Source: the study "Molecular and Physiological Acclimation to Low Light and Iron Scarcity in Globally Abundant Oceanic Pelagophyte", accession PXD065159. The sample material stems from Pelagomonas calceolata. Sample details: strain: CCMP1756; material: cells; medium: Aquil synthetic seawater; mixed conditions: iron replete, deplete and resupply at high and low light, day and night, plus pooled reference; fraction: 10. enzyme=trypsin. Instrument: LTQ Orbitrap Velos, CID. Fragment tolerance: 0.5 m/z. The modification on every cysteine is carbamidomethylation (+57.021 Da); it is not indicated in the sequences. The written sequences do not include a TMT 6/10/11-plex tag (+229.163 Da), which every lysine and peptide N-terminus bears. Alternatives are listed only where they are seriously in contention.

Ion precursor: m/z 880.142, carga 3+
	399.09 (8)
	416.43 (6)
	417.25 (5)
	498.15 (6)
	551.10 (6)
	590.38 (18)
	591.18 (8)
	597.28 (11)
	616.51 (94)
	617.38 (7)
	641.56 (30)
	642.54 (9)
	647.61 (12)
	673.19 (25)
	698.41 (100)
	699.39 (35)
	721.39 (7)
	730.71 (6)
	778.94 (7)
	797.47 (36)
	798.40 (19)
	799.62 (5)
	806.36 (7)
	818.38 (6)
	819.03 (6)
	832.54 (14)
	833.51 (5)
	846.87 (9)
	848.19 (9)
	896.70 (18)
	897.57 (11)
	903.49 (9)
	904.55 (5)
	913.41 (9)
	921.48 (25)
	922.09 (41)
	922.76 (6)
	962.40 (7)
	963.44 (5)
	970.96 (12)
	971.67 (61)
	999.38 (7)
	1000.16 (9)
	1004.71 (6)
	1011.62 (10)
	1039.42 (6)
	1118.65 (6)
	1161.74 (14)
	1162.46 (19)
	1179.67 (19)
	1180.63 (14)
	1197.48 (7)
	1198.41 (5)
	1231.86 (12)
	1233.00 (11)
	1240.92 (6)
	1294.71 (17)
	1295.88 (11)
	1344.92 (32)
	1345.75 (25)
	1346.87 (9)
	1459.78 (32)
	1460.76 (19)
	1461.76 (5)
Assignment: AFAQGGAATNLIDPADVVGPQVAAR, probability 99%
Theoretical neutral mass: 2637.4078 Da
Share of listed intensity explained: 71%
Backbone bonds with an ion: 16 of 24
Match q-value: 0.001
Protein: N-acetyltransferase domain-containing protein (PECAL_6P17590, A0A8J2STV1)
Position in protein: 246-270
Residues whose order the peaks leave open: A1-Q4, G5-A7, P20-Q21, V22-A23, A24-R25
Matched peaks: y4 = 416.43, y6 = 641.56, y7 = 698.41, y8 = 797.47, y9 = 896.70, y10 = 1011.62, y12 = 1179.67, y12 2+ = 590.38, y13 = 1294.71, b4 = 647.61, b7 = 832.54, b8 = 903.49, b9 = 1004.71, b10 = 1118.65, b11 = 1231.86, b11 2+ = 616.51, b12 = 1344.92, b12 2+ = 673.19, b13 = 1459.78, b13 2+ = 730.71, b14 2+ = 778.94, b17 2+ = 921.48, b18 2+ = 970.96, b23 2+ = 1197.48, b13-H2O 2+ = 721.39, b22 2+ or y12-H2O = 1161.74, y6 isotope = 642.54, y7 isotope = 699.39, y8 isotope = 798.40, b7 isotope = 833.51, y9 isotope = 897.57, b8 isotope = 904.55, y12 isotope = 1180.63, y13 isotope = 1295.88, b12 isotope = 1345.75, b13 isotope = 1460.76